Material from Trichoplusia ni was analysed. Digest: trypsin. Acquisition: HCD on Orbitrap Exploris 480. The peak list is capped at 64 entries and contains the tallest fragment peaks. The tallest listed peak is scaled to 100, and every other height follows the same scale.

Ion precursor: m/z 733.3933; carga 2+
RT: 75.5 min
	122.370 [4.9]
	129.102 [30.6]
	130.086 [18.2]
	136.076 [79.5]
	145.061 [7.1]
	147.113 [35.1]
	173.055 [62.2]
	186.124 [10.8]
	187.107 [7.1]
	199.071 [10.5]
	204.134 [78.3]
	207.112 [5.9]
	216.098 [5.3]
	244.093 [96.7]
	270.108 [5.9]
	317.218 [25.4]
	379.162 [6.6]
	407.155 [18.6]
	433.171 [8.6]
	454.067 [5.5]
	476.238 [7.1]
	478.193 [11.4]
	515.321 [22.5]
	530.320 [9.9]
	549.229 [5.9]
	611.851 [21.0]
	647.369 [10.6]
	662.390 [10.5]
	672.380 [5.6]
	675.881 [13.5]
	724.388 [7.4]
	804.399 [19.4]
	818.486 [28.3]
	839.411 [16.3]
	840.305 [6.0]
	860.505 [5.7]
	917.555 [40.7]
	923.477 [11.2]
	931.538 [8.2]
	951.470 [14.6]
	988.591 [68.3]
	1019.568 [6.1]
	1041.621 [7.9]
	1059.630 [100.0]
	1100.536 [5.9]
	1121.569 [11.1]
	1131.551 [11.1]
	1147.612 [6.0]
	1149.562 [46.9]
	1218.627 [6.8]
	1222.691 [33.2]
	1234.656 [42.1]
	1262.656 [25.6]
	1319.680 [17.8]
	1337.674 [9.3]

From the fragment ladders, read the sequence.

The precursor at m/z 733.3933, charge 2+, has a neutral mass of 1464.772 Da.

Start at 19.018 (water plus a proton) and follow the y series from the C-terminus:
y1 147.113: +128.095 = K
y2 204.134: +57.021 = G
y3 317.218: +113.084 = L/I
y5 515.321: +198.103 = a mass that would fit P + T
y6 662.390: +147.069 = F
y7 818.486: +156.096 = R
y8 917.555: +99.069 = V
y9 988.591: +71.036 = A
y10 1059.630: +71.039 = A
y11 1222.691: +163.061 = Y
Gap from the last y ion to MH+: 243.09 = a mass that would fit D + Q, or E + N, or G + W

Stepping through the b ions from the N-terminus, beginning from a proton (1.007):
b2 173.055: +172.048 = a mass that would fit D + G
b3 244.093: +71.038 = A
b4 407.155: +163.062 = Y
b5 478.193: +71.038 = A
b6 549.229: +71.036 = A
b8 804.399: +255.170 = a mass that would fit R + V
b9 951.470: +147.071 = F
b11 1149.562: +198.092 = a mass that would fit P + T
b12 1262.656: +113.094 = L/I
b13 1319.680: +57.024 = G
From the final b ion to the whole peptide (MH+ minus water): 128.09 = K

Combined: [172.048]AYAAVRF[198.092]LGK. These steps give only the mass of each gap. L = Leu or Ile.

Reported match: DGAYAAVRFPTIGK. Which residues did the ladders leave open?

172.048 Da is DG, whose residues add up to 172.048.
198.092 Da is PT, whose residues add up to 198.100.
Peptide mass: 1464.773 Da (calculated).

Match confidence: very strong, 99%
Peak identities:
y1: 147.11
y2: 204.13
y3: 317.22
y5: 515.32
y6: 662.39
y7: 818.49
y8: 917.56
y9: 988.59
y10: 1059.63
y10++: 530.32
y11: 1222.69
y11++: 611.85
y12++: 647.37
y13++: 675.88
b2: 173.06
b3: 244.09
b4: 407.16
b5: 478.19
b6: 549.23
b8: 804.40
b9: 951.47
b9++: 476.24
b11: 1149.56
b12: 1262.66
b13: 1319.68
y1-H2O: 129.10
y1-NH3: 130.09
y2-H2O: 186.12
y2-NH3: 187.11
y10-H2O: 1041.62
b11-H2O: 1131.55
a2: 145.06
a3: 216.10
a4: 379.16
a9: 923.48
a11: 1121.57
a12: 1234.66
precursor-H2O++: 724.39
Y immonium: 136.08